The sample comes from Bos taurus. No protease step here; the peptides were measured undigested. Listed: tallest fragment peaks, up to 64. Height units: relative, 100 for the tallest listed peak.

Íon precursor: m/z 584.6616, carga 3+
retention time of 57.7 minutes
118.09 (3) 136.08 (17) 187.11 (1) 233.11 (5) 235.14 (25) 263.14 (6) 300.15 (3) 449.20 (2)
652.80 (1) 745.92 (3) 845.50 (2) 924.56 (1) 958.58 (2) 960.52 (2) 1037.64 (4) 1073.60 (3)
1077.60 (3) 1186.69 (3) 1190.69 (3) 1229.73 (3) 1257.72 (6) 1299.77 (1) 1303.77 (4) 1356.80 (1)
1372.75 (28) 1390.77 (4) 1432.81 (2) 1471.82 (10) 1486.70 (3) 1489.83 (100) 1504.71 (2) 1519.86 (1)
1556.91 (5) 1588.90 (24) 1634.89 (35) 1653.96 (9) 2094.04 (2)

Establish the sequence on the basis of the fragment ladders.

The precursor ion (m/z 584.6616, charge 3+) has a neutral mass of 1750.963 Da.

y series, reading in from the C-terminus, initial value water plus a proton (19.018):
y1 118.09: +99.07 = V
y2 233.11: +115.02 = D
y? 1077.60: +844.49 = a gap (residues unknown)
y? 1190.69: +113.09 = L/I
y? 1303.77: +113.08 = L/I
y? 1432.81: +129.04 = E
y? 1489.83: +57.02 = G
y? 1588.90: +99.07 = V
Delta mass, final y ion to intact peptide (MH+): 163.07 = Y

b ladder, read from the N-terminal end, beginning with a proton (1.007):
b2 263.14: +262.13 = possibly V + Y (order not shown)
b? 449.20: +186.06 = possibly W, or A + D, or E + G (order not shown)
b? 1073.60: +624.40 = a gap (residues unknown)
b? 1186.69: +113.09 = L/I
b? 1299.77: +113.08 = L/I
b? 1356.80: +57.03 = G
b? 1519.86: +163.06 = Y
b? 1634.89: +115.03 = D
Delta mass, final b ion to full peptide (MH+ minus water): 99.07 = V

Between the cleavages of b 1073.60 and y 1077.60, by the precursor mass: 398.22 = a gap (residues unknown)

Putting the steps together: YVGELL<gap 398.22>LLGYDV. This is not a full sequence. Read L as L or I.

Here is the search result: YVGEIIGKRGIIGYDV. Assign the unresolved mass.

- GKRG: calculated 398.239, observed 398.22
The whole peptide comes to 1750.962 Da, against 1750.963 measured.

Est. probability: 0.99
Labelled peaks: {"1489.83": "y14", "1634.89": "b15", "235.14": "a2", "1588.90": "y15", "136.08": "imm Y", "1471.82": "y14-H2O", "263.14": "b2", "233.11": "y2", "1303.77": "y12", "1077.60": "y10", "1073.60": "b10", "1190.69": "y11", "118.09": "y1", "1186.69": "b11", "300.15": "internal GEI", "1432.81": "y13", "449.20": "b4", "1519.86": "b14", "1356.80": "b13", "1299.77": "b12"}